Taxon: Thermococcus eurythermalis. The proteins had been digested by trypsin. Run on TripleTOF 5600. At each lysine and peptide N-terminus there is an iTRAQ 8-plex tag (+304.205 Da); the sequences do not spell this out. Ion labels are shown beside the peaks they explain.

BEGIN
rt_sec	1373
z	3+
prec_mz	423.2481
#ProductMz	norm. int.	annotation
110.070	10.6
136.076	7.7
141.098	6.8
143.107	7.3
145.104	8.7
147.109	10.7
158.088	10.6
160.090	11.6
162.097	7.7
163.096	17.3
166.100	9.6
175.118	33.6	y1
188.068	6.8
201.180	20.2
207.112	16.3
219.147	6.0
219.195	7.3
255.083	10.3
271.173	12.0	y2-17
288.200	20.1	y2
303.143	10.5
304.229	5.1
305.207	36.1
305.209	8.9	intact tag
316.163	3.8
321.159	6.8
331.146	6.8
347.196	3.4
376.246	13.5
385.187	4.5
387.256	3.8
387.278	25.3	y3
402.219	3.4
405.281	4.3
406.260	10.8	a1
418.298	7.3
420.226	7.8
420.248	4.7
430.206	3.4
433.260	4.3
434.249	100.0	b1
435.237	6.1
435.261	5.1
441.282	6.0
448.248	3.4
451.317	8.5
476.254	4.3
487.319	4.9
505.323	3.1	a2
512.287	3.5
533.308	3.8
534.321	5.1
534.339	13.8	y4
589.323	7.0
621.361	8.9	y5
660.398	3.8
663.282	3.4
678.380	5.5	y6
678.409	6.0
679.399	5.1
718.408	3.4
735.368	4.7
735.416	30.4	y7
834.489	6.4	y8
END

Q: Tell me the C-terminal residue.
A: R, that is, arginine.

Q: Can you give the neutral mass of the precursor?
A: Taking the proton mass 1.00728 off the m/z and then multiplying by 3 gives 1266.722 Da.

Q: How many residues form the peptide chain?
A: 9 residues long.

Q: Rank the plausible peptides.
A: EVGGSFVLR (99%)

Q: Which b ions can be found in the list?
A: b1.

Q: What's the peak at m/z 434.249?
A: Identity of m/z 434.249: b1 - the first residue (E), charge 1+.

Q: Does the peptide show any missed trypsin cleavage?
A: None.

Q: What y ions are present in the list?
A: y1, y2, y3, y4, y5, y6, y7 and y8.